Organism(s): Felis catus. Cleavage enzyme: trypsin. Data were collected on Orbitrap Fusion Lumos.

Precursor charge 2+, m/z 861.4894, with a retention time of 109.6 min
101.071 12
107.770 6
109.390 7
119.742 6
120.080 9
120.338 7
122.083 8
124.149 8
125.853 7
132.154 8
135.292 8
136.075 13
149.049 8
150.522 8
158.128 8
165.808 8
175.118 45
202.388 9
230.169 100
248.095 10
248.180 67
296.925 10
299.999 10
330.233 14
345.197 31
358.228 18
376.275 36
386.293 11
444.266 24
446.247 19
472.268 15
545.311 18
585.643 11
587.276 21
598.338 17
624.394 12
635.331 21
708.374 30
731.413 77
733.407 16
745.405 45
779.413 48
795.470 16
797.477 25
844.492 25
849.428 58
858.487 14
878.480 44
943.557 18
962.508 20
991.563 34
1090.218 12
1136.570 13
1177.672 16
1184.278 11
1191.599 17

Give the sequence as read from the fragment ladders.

The 2+ precursor at m/z 861.4894 corresponds to a neutral mass of 1720.964 Da.

Stepping through the y ions from the C-terminus, beginning from water plus a proton (19.018):
y1 376.275: +357.257 = K(+229.16)
y? 731.413: +355.138 = a gap that this step does not resolve
y? 844.492: +113.079 = L/I
y? 943.557: +99.065 = V
y? 1177.672: +234.115 = a gap that could be A + Y, or F + S, or H + P
From the last y ion to the intact peptide (MH+): 544.30 = a gap that could be E + W, after taking off the terminal +229.16

b series, read from the N-terminus, starting from a proton (1.007):
b1 345.197: +344.190 = D with the terminal +229.16
b2 446.247: +101.050 = T
b3 545.311: +99.064 = V
b4 708.374: +163.063 = Y
b5 779.413: +71.039 = A
b6 878.480: +99.067 = V
b7 991.563: +113.083 = L/I

Putting the steps together: [+229.1629]-DTVYAVL<355.138>K[+229.1629]. This is not a full sequence. Mass does not tell L from I, so L stands for either.

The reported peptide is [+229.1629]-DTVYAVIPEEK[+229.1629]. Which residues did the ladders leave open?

PEE weighs 355.138, for the gap of 355.138.
Peptide mass: 1720.965 Da (calculated).

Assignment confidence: almost certain, 99%
Peak annotations: 230.169 is whole tag; 731.413 is y4+; 779.413 is b5+; 878.480 is b6+; 376.275 is y1+; 991.563 is b7+; 345.197 is b1+; 708.374 is b4+; 844.492 is y5+; 446.247 is b2+; 943.557 is y6+; 545.311 is b3+; 1177.672 is y8+; 136.075 is Y immonium